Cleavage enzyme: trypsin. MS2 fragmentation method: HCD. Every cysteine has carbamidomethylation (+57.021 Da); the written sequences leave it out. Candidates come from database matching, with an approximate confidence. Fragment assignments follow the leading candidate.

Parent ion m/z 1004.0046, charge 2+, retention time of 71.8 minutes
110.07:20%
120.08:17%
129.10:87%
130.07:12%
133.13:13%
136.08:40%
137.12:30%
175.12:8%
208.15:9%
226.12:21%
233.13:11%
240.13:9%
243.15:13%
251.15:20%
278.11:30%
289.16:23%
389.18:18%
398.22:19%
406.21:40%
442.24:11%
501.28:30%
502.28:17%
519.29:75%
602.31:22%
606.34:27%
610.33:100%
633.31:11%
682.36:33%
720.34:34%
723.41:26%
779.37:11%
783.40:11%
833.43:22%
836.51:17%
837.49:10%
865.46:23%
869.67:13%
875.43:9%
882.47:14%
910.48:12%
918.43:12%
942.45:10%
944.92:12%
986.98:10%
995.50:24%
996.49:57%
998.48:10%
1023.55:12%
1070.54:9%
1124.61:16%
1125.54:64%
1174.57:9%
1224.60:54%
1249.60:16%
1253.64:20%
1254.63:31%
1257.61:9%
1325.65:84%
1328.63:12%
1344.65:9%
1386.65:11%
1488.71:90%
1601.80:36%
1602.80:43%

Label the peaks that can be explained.
175.12 y1, 289.16 y3, 633.31 y6, 720.34 y7, 833.43 y8, 996.49 y9, 1125.54 y10, 1224.60 y11, 1325.65 y12, 1601.80 y14, 865.46 y15^2, 278.11 b2, 406.21 b3, 519.29 b4, 682.36 b5, 783.40 b6, 882.47 b7, 1174.57 b9, 389.18 b3-NH3, 501.28 b4-H2O, 995.50 p-NH3^2, 243.15 internal-NK, 136.08 immonium Y, 1602.80 y14 iso1

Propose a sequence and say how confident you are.
- YNKLYTVEYLSNMVGGR - 99%